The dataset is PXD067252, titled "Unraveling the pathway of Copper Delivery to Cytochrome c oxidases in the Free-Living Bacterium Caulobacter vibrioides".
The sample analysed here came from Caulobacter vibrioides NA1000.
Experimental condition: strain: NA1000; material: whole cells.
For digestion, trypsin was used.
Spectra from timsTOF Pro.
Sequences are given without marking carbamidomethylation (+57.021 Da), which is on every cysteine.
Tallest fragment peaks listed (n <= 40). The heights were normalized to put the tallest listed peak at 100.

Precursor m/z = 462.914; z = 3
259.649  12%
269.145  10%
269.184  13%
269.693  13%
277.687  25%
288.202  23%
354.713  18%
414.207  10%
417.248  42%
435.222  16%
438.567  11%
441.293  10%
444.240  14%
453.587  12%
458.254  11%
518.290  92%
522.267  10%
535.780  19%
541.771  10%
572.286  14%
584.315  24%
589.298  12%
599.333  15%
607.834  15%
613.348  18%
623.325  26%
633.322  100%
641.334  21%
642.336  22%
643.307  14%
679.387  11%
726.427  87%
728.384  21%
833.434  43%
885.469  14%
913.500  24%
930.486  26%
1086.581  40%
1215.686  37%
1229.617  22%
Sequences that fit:
#1 GDKRPSLDTELR: 0.99
Calculated mass: 1385.7263 Da | Explained intensity: 50% | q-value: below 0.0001 | From protein: histidine kinase (CCNA_00623, A0A0H3C466) | Protein positions: 301-312 | Neutral mass: 1385.720 Da
Marked peaks: y2 = 288.202, y3 = 417.248, y4 = 518.290, y4^2 = 259.649, y5 = 633.322, y7 = 833.434, y8 = 930.486, y9 = 1086.581, b6 = 641.334, b8^2 = 435.222, y6-H2O = 728.384, y10-NH3^2 = 599.333, b5-NH3^2 = 269.145, b6-H2O = 623.325